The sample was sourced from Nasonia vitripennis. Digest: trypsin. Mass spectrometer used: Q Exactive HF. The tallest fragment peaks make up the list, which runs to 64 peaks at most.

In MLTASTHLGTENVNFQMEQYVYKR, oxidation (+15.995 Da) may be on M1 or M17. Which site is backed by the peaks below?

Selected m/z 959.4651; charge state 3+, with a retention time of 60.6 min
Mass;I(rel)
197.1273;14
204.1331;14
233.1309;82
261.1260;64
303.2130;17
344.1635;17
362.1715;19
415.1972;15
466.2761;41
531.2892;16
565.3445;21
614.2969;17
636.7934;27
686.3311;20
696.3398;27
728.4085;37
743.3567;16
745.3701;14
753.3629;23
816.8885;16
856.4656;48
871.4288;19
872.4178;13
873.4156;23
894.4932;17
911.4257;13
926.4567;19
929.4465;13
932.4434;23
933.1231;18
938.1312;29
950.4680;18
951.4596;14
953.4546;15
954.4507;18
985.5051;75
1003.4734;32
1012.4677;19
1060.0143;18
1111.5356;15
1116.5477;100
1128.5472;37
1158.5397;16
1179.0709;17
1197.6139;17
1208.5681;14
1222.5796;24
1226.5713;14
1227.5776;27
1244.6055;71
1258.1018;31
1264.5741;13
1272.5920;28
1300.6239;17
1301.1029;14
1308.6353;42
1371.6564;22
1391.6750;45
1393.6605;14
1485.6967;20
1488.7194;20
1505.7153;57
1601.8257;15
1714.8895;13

The observation of b2+ at 261.1260, y8+ at 1116.5477 and y9+ at 1244.6055 is consistent with M1 and inconsistent with M17. Assigned site M1: M[Oxidation]LTASTHLGTENVNFQMEQYVYKR.

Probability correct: 0.99
Peak labels:
- 303.21: y2+
- 466.28: y3+
- 565.34: y4+
- 728.41: y5+
- 856.47: y6+
- 985.51: y7+
- 1116.55: y8+
- 1244.61: y9+
- 1391.68: y10+
- 696.34: y10++
- 1505.72: y11+
- 753.36: y11++
- 1003.47: y16++
- 1060.01: y17++
- 1128.55: y18++
- 1179.07: y19++
- 1222.58: y20++
- 1258.10: y21++
- 1308.64: y22++
- 261.13: b2+
- 362.17: b3+
- 871.43: b8+
- 1158.54: b11+
- 1272.59: b12+
- 636.79: b12++
- 1371.66: b13+
- 686.33: b13++
- 1485.70: b14+
- 743.36: b14++
- 816.89: b15++
- 1227.58: y9-NH3+
- 614.30: y9-NH3++
- 197.13: b2-CH4SO+
- 344.16: b3-H2O+
- 415.20: b4-H2O+
- 233.13: a2+
- 938.13: prec-CH4SO+++
- 953.45: prec-H2O+++